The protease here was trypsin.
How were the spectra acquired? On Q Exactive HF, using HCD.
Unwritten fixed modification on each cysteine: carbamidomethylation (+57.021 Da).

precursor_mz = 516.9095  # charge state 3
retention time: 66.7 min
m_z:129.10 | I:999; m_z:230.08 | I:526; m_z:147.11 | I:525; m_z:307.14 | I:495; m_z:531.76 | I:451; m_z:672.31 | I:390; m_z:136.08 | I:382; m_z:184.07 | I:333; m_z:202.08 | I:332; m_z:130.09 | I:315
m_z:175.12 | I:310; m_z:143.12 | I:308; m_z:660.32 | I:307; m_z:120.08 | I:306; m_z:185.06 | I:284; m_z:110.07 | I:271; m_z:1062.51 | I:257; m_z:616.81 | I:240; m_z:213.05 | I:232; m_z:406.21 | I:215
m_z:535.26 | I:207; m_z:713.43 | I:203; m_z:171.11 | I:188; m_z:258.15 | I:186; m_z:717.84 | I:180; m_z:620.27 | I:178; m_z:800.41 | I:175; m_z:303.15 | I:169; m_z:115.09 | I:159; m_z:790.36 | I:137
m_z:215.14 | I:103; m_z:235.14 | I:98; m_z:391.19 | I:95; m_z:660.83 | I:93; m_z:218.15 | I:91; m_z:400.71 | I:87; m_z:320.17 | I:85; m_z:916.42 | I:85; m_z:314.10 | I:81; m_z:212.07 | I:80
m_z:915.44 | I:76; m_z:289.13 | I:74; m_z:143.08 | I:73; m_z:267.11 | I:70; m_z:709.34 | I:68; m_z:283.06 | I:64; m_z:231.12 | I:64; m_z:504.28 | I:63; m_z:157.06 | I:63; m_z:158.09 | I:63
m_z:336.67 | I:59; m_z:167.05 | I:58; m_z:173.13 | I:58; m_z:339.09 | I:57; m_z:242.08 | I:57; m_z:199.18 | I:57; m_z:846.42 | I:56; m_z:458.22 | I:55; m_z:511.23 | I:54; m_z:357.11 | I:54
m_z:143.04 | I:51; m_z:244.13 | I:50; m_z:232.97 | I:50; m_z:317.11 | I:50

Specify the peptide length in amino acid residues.
Its length is 13 residues.

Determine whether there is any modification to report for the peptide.
No modifications to list.

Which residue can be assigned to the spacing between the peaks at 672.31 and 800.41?
The residue mass of lysine (K) is 128.09, which matches the gap of 128.10.

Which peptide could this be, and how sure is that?
NDSGIFDKHEVCK
Match confidence: 0.99

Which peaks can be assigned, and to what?
147.11 = y1 | 307.14 = y2 | 406.21 = y3 | 535.26 = y4 | 672.31 = y5 | 336.67 = y5²⁺ | 800.41 = y6 | 400.71 = y6²⁺ | 915.44 = y7 | 458.22 = y7²⁺ | 1062.51 = y8 | 531.76 = y8²⁺ | 616.81 = y10²⁺ | 660.32 = y11²⁺ | 717.84 = y12²⁺ | 230.08 = b2 | 317.11 = b3 | 129.10 = y1-H2O | 130.09 = y1-NH3 | 289.13 = y2-H2O | 709.34 = y12-NH3²⁺ | 212.07 = b2-H2O | 213.05 = b2-NH3 | 357.11 = b4-NH3 | 202.08 = a2 | 511.23 = prec-NH3³⁺ | 143.12 = internal GI-CO | 171.11 = internal GI | 244.13 = internal DK | 258.15 = internal SGI | 267.11 = internal HE | 110.07 = immonium H | 120.08 = immonium F

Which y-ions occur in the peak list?
y1, y2, y3, y4, y5, y6, y7, y8, y10, y11 and y12.

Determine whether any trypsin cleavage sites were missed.
Uncut after K8; total 1.